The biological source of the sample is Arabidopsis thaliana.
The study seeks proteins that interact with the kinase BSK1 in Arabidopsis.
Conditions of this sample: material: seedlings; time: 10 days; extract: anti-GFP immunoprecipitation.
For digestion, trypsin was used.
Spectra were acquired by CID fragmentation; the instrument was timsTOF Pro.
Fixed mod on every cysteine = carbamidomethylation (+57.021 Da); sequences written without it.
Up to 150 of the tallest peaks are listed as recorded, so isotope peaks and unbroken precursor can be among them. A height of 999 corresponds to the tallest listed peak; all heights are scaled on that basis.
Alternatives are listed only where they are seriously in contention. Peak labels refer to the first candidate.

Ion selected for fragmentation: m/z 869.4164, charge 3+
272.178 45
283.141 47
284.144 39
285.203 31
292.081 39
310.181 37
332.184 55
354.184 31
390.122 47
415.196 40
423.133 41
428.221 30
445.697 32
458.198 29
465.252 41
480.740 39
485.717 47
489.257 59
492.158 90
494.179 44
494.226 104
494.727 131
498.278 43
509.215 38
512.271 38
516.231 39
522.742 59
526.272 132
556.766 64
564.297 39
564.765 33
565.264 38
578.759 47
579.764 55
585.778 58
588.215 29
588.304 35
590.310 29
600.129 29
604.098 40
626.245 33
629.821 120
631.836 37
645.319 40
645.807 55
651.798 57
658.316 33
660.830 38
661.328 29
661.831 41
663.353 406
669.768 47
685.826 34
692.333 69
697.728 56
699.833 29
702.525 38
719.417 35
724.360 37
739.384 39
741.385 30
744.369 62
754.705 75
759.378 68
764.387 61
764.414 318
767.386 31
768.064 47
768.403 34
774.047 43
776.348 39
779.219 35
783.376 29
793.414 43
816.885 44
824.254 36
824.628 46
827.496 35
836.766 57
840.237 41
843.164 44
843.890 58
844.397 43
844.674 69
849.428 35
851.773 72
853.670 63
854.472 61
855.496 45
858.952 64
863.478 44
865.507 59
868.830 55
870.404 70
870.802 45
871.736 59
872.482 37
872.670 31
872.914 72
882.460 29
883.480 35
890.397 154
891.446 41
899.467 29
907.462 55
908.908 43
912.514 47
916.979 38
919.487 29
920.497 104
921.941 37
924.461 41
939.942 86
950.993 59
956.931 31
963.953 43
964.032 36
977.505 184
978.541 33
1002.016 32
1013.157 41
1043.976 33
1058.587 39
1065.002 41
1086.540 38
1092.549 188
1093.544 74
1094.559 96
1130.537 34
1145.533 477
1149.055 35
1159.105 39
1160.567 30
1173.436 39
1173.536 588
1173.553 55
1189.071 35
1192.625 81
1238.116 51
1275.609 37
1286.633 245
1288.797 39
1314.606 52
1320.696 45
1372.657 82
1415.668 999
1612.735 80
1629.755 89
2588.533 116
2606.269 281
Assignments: int. PAN = 283.141 | b2 = 292.081 | y2 = 310.181 | y6^2 = 332.184 | int. PANA = 354.184 | b8^2 = 445.697 | y10-17^2 = 480.740 | b9-17^2 = 485.717 | y10^2 = 489.257 | b4 = 492.158 | b9^2 = 494.226 | int. PWIE = 526.272 | b10-17^2 = 578.759 | y13^2 = 660.830 | y13^2 13C = 661.328 | y13^2 13C2 = 661.831 | y6 = 663.353 | b12-17^2 = 699.833 | y7 = 764.387 | b7 = 776.348 | b15^2 = 843.890 | b15^2 13C = 844.397 | y16^2 = 858.952 | y8 = 863.478 | b8 = 890.397 | y17-17^2 = 907.462 | y9 = 920.497 | b17^2 = 921.941 | b18-17^2 = 963.953 | y10 = 977.505 | y11 = 1092.549 | y11 13C = 1093.544 | a10 = 1145.533 | b22^2 = 1149.055 | b10 = 1173.536 | y23^2 = 1238.116 | b11 = 1286.633 | b12 = 1415.668 | b14-17 = 1612.735 | b14 = 1629.755 | p = 2606.269
Proposed sequence: MCAEKGVNPWIEVDGGVTPANAYK
Confidence: secure, 99%
Alternatives: none found
Modified residues: only the fixed ones
Explained intensity: 50%
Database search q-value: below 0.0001
Precursor neutral mass: 2605.227 Da
Order not shown by the fragments: A3-E4, K5-V7, P19-A22, Y23-K24